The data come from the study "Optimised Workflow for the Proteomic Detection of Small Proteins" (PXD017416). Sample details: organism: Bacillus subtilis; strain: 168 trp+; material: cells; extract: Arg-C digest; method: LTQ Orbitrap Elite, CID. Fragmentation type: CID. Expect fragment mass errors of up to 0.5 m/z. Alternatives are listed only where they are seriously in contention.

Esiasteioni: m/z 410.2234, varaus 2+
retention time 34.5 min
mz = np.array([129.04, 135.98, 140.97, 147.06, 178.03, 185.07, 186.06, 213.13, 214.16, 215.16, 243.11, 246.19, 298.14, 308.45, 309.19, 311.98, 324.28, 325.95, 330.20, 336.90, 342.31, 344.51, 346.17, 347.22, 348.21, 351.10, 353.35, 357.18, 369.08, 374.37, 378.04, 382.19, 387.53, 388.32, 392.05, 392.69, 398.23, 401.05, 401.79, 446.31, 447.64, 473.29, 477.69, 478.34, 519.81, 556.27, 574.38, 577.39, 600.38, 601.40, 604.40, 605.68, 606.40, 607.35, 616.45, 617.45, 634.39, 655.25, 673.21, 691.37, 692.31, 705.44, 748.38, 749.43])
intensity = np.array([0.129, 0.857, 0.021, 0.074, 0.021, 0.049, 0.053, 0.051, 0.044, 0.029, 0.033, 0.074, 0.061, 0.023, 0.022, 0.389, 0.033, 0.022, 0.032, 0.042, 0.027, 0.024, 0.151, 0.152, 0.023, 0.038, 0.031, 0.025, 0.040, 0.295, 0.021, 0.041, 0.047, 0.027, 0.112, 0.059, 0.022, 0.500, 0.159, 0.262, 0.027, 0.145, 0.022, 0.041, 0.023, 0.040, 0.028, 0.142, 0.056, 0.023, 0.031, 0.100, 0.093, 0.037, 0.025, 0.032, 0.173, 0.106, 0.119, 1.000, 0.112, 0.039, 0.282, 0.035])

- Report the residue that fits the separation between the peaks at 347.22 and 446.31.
  Gap of 99.09 observed, consistent with residue mass 99.07 for valine (V).

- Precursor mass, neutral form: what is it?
  With 1.00728 as the proton mass, (m/z − 1.00728) × 2 = 818.432 Da.

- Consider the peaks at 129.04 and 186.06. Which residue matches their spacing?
  Gap 57.02: glycine (G), residue mass 57.02.

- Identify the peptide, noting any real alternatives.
  AGGGMVTVK
How sure: 99%
Could also be: none

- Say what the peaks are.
  y7	691.37
parent-H2O 2+	401.05
y8	748.38
y4	446.31
y6	634.39
y3	347.22
y7 2+ or a5	346.17
b6	473.29
y5	577.39
b2	129.04
b8	673.21
y7 isotope	692.31
b8-H2O	655.25
y1	147.06
y2	246.19
b3	186.06
b7-H2O	556.27
y8 isotope	749.43
b4	243.11
y3-NH3	330.20
b7	574.38
y6-H2O	616.45

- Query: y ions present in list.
  y1, y2, y3, y4, y5, y6, y7 and y8.

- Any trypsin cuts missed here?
  Zero missed sites.